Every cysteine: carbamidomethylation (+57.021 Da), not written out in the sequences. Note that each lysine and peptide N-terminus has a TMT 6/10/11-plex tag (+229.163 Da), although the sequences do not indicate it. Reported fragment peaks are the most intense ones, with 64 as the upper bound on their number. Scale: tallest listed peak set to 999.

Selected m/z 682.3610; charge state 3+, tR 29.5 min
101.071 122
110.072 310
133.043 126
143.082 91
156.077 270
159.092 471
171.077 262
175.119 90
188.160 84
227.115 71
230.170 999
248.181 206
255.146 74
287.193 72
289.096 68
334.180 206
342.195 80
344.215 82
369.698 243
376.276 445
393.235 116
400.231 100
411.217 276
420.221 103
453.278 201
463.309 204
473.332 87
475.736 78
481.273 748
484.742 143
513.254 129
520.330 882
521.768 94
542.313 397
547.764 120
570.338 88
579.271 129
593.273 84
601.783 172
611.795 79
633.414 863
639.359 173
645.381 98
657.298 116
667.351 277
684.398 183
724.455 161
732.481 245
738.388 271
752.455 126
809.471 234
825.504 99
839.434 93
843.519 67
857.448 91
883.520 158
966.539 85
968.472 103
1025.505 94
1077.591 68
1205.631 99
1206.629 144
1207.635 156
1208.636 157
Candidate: GGHWATEGCQVLGSK [confident, 99%]
Mods: only the fixed ones; Monoisotopic mass: 2044.0566 Da; Matched intensity: 69%; Cleavages seen: 14 of 14; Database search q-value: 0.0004; Protein's organism: Homo sapiens; Measured neutral mass: 2044.061 Da
Fragment matches:
101.071 122 Imm-Q
110.072 310 Imm-H
133.043 126 Imm-C(cam)
143.082 91 n/a
156.077 270 n/a
159.092 471 Imm-W
171.077 262 n/a
175.119 90 n/a
188.160 84 n/a
227.115 71 n/a
230.170 999 whole tag
248.181 206 n/a
255.146 74 n/a
287.193 72 b1
289.096 68 int CQ
334.180 206 b4++
342.195 80 n/a
344.215 82 b2
369.698 243 b5++
376.276 445 y1
393.235 116 n/a
400.231 100 n/a
411.217 276 b6-H2O++
420.221 103 b6++
453.278 201 a3
463.309 204 y2
473.332 87 n/a
475.736 78 b7-H2O++
481.273 748 b3
484.742 143 b7++
513.254 129 b8++
520.330 882 y3
521.768 94 n/a
542.313 397 n/a
547.764 120 n/a
570.338 88 n/a
579.271 129 n/a
593.273 84 b9++
601.783 172 n/a
611.795 79 n/a
633.414 863 y4
639.359 173 a4
645.381 98 n/a
657.298 116 b10++
667.351 277 b4
684.398 183 n/a
724.455 161 n/a
732.481 245 y5
738.388 271 b5
752.455 126 n/a
809.471 234 n/a
825.504 99 n/a
839.434 93 b6
843.519 67 y6-NH3
857.448 91 n/a
883.520 158 n/a
966.539 85 n/a
968.472 103 b7
1025.505 94 b8
1077.591 68 y8
1205.631 99 n/a
1206.629 144 y9
1207.635 156 y9 13C
1208.636 157 y9 13C2

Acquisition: Biological source: Homo sapiens. Conditions of this sample: run type: fraction series; material: synovial tissue; mixed groups: rheumatoid arthritis pools and osteoarthritis pools; extract: high pH reversed-phase peptide fraction. The proteins had been digested by trypsin. MS/MS on Q Exactive, fragmentation by HCD.